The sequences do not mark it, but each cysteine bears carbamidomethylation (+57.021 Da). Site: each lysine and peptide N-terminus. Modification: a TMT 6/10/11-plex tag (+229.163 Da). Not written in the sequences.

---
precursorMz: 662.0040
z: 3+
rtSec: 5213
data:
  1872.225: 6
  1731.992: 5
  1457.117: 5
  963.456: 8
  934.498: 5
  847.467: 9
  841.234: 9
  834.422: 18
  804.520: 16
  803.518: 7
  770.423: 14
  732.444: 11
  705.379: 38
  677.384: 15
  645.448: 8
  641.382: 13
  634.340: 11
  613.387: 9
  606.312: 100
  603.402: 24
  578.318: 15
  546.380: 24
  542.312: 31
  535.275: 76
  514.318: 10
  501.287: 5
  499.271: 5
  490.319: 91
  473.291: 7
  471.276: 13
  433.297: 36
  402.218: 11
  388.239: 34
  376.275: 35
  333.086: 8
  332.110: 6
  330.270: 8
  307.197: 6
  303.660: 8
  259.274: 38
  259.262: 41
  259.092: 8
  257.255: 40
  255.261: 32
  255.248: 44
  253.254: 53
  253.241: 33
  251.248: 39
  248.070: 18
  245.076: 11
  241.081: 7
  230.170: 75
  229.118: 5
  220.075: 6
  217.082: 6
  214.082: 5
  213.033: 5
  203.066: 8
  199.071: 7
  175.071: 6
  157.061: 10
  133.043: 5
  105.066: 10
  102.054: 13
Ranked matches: {"SAM[Oxidation]AVEESSDEINK": 0.99}
Molecular formula: C76[13C]8H140N18[15N]2O32S; Calculated monoisotopic mass: 1982.9872 Da; Share of listed intensity explained: 51%; Backbone bonds with an ion: 12 of 13; From protein: VWFD domain-containing protein (MGAL_10B092382A, A0A8B6HNF8); Order not shown by the fragments: S1-A2
Fragment matches: 102.054 immonium E | 230.170 intact tag | 332.110 internal SDE | 376.275 y1 | 388.239 b2 | 471.276 b3-CH4SO | 473.291 y2-NH3 | 490.319 y2 | 535.275 b3 | 542.312 b4-CH4SO | 578.318 a4 | 603.402 y3 | 606.312 b4 | 641.382 b5-CH4SO | 677.384 a5 | 705.379 b5 | 732.444 y4 | 770.423 b6-CH4SO | 834.422 b6 | 847.467 y5 | 934.498 y6 | 963.456 b7

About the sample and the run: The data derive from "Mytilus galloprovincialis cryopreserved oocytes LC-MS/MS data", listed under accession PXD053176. The specimen is from Mytilus galloprovincialis. Sample details: material: oocytes; multiplexed conditions: seawater control, DMSO 1.5 M, ethylene glycol 1.5 M, each cryoprotectant with flash freezing or monitored slow freezing; fraction: 2. Peptides were generated by digestion with trypsin. The instrument in this experiment was LTQ Orbitrap Elite.